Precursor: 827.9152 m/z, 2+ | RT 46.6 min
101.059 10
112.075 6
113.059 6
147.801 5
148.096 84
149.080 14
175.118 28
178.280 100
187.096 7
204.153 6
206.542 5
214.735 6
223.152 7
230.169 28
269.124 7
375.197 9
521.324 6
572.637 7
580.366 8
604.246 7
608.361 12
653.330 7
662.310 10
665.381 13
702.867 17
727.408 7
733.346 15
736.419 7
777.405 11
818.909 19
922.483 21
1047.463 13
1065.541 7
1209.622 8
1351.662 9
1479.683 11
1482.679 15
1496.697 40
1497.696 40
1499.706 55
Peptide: SYK[+229.1629]GAGEAGTEAER (0.99)
Modified residues: a TMT 6/10/11-plex tag on K3
Bonds covered: 9 of 13
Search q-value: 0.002
From protein: Fibrinogen alpha chain (FGA, A0A8I3NBI4)
Location: 638-651
Precursor neutral mass: 1653.816 Da
Residues whose order the peaks leave open: S1-Y2, G6-E7, G9-E11
Fragment matches: y1 = 175.118, tag ion = 230.169, b7 = 922.483, prec-H2O++ = 818.909, y12++ = 702.867, y7 = 733.346, b4 = 665.381, y11 = 1047.463, b3 = 608.361, y6 = 662.310, b12 = 1351.662, y3 = 375.197, a3 = 580.366, b5 = 736.419

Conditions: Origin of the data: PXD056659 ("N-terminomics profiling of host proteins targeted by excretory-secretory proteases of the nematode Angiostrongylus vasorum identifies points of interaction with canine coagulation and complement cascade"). Species in the dataset: Canis lupus familiaris and Angiostrongylus vasorum. Sample conditions: material: plasma (citrate); health: healthy; tmt channels: Angiostrongylus vasorum ESP-treated and PBS control, 5 dogs each; extract: post-polymer N-terminal peptides (TAILS). The digestion used trypsin. The spectra come from Orbitrap Fusion Lumos, and fragmentation was by HCD.